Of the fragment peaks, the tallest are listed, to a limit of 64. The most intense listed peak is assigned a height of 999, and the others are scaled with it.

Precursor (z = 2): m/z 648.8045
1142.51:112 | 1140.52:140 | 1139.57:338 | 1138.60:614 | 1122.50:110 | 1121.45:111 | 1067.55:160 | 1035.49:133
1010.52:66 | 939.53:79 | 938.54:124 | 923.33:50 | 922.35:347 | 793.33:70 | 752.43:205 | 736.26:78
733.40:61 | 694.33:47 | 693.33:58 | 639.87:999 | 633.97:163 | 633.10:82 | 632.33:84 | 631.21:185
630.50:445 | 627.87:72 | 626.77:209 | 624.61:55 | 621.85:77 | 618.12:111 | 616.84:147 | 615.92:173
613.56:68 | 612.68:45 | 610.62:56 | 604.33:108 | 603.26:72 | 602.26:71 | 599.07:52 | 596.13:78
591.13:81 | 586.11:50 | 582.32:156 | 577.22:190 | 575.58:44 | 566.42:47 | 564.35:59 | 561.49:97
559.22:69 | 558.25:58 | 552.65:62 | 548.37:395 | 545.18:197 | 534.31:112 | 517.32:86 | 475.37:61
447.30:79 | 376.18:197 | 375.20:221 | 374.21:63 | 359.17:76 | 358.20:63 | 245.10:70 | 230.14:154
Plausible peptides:
1. (tmt)-GSC(cam)DSGELSR [confident, 99%]
Mods: a TMT 6/10/11-plex tag on the N-terminus and carbamidomethylation on C3 | Precursor mass error: -2.6 ppm | Share of listed intensity explained: 28% | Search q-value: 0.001 | Protein's organism: Rattus norvegicus | Residues whose order the peaks leave open: D4-S5, S9-R10
Assignments:
1142.51:112 n/a | 1140.52:140 n/a | 1139.57:338 n/a | 1138.60:614 n/a | 1122.50:110 n/a | 1121.45:111 n/a | 1067.55:160 n/a | 1035.49:133 b8
1010.52:66 y9 | 939.53:79 n/a | 938.54:124 n/a | 923.33:50 n/a | 922.35:347 b7 | 793.33:70 b6 | 752.43:205 n/a | 736.26:78 b5
733.40:61 n/a | 694.33:47 n/a | 693.33:58 n/a | 639.87:999 prec-H2O²⁺ | 633.97:163 n/a | 633.10:82 n/a | 632.33:84 n/a | 631.21:185 b4-H2O or y6-NH3
630.50:445 n/a | 627.87:72 n/a | 626.77:209 n/a | 624.61:55 n/a | 621.85:77 n/a | 618.12:111 n/a | 616.84:147 n/a | 615.92:173 n/a
613.56:68 n/a | 612.68:45 n/a | 610.62:56 n/a | 604.33:108 n/a | 603.26:72 n/a | 602.26:71 n/a | 599.07:52 n/a | 596.13:78 n/a
591.13:81 n/a | 586.11:50 n/a | 582.32:156 n/a | 577.22:190 n/a | 575.58:44 n/a | 566.42:47 n/a | 564.35:59 n/a | 561.49:97 y5
559.22:69 n/a | 558.25:58 n/a | 552.65:62 n/a | 548.37:395 n/a | 545.18:197 n/a | 534.31:112 b3 | 517.32:86 n/a | 475.37:61 n/a
447.30:79 n/a | 376.18:197 n/a | 375.20:221 y3 | 374.21:63 b2 | 359.17:76 n/a | 358.20:63 y3-NH3 | 245.10:70 y2-NH3 | 230.14:154 n/a

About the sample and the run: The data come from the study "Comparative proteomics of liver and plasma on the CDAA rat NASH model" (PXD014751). The sample analysed here came from Rattus norvegicus. Sample details: strain: Han Wistar (RjHan:WI); time: 12 weeks on diet; diet: CDAA and CSAA animals mixed in one TMT plex. The digest was prepared with trypsin. MS instrument: Orbitrap Fusion Lumos | fragmentation: CID. MS2 resolution: low (0.5 m/z tolerance).